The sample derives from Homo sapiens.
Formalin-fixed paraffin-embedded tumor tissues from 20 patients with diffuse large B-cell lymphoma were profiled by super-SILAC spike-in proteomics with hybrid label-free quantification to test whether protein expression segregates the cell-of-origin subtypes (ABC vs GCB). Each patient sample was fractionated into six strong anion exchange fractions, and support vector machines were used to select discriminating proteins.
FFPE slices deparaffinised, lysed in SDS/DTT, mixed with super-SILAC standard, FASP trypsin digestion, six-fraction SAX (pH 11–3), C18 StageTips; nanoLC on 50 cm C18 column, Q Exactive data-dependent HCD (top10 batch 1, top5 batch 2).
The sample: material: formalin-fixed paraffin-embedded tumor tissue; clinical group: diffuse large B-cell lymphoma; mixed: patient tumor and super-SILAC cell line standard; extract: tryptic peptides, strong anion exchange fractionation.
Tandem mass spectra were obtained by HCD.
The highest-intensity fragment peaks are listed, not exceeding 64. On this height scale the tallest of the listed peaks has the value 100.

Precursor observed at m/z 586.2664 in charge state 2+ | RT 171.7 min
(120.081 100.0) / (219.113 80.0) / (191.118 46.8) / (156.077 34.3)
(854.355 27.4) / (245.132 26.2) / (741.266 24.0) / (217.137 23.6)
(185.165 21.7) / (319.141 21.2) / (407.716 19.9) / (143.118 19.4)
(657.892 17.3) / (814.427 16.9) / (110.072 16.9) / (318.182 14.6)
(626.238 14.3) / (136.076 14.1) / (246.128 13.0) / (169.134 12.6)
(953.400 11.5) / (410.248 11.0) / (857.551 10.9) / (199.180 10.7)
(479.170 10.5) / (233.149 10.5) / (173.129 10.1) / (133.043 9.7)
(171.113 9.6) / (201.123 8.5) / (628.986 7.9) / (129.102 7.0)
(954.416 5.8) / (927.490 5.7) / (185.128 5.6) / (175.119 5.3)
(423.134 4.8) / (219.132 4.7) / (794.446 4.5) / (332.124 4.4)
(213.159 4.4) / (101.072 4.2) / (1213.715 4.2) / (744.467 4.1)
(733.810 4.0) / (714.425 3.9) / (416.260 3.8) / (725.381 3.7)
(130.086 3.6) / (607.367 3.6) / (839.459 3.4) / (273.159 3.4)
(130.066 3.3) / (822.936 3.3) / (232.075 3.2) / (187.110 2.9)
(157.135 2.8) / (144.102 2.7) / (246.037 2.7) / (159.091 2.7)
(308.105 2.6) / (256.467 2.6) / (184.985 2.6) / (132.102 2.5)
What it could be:
1) FAVLDFC[Carbamidomethyl]YH: high, 99%
Modifications: carbamidomethylation on C7
Calculated monoisotopic mass: 1170.5168 Da
Error: +1.2 ppm
Explained intensity: 59%
Organism: Homo sapiens
Order not fixed by the main ion series: F1-A2
Peak annotations: 110.072 (Imm-H), 120.081 (Imm-F), 133.043 (Imm-C(cam)), 136.076 (Imm-Y), 143.118 (internal-AV-CO), 156.077 (y1), 171.113 (internal-AV), 185.165 (internal-VL-CO), 191.118 (a2), 213.159 (internal-VL), 219.113 (b2), 308.105 (internal-FC[Carbamidomethyl]), 318.182 (b3), 319.141 (y2), 423.134 (internal-DFC[Carbamidomethyl]), 479.170 (y3), 626.238 (y4), 741.266 (y5), 854.355 (y6)